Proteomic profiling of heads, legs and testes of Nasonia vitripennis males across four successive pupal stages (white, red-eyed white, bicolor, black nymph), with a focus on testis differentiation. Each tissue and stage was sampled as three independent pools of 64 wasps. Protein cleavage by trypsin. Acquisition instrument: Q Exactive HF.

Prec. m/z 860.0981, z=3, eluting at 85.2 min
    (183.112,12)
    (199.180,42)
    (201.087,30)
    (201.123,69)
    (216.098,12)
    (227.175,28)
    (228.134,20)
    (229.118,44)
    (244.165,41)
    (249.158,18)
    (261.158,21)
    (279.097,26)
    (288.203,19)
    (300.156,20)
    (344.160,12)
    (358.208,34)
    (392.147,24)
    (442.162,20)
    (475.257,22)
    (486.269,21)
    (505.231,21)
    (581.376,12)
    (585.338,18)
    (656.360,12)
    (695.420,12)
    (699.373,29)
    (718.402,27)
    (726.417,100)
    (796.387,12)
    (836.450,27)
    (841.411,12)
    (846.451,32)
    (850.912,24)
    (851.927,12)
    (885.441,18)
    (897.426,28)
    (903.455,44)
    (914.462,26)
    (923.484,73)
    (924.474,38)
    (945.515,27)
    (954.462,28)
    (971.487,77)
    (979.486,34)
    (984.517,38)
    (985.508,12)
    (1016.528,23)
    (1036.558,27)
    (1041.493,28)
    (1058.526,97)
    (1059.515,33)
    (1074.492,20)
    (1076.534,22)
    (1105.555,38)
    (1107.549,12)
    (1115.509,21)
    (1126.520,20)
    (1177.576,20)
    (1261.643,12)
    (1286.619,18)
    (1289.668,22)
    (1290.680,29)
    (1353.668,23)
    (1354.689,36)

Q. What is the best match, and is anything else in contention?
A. EVAEPYTIIFEDISGNTNVQNPK
ID confidence: 0.98

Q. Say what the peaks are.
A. {"y10": 1058.53, "y9": 971.49, "a2": 201.12, "b8": 903.46, "b2": 229.12, "y2": 244.17, "y3": 358.21, "y6": 699.37, "y9-NH3": 954.46, "y10-NH3": 1041.49, "y8-NH3": 897.43, "y8": 914.46, "int. FED": 392.15, "b9": 1016.53, "int. PYTI": 475.26, "int. IFED": 505.23, "y4": 486.27, "b3": 300.16, "y12": 1286.62, "b8-H2O": 885.44, "y5": 585.34}